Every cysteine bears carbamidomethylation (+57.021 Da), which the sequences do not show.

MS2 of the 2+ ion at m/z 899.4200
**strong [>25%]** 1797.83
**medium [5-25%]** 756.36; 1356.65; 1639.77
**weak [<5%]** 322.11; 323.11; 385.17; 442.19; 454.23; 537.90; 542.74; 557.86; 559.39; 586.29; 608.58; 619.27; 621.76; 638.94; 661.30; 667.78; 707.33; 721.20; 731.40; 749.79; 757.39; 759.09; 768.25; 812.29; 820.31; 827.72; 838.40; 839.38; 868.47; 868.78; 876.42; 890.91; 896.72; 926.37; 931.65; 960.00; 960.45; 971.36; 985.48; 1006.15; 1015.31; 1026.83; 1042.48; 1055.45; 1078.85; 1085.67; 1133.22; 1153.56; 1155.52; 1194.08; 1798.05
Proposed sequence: TGPEGP[Oxidation]P[Oxidation]GLGFP[Oxidation]GP[Oxidation]P[Oxidation]GQR, tentative, 40%
Fragment ions: 385.17 [b4], 442.19 [b5], 586.29 [y5], 707.33 [y14++], 756.36 [y7], 838.40 [b9], 890.91 [precursor-NH3++], 960.45 [y9], 1042.48 [b11], 1155.52 [b12], 1356.65 [y13], 1639.77 [y16], 1797.83 [precursor]

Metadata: The sample originates from Mus musculus. Enzyme used for proteolysis: trypsin. MS/MS acquired on Q Exactive HF.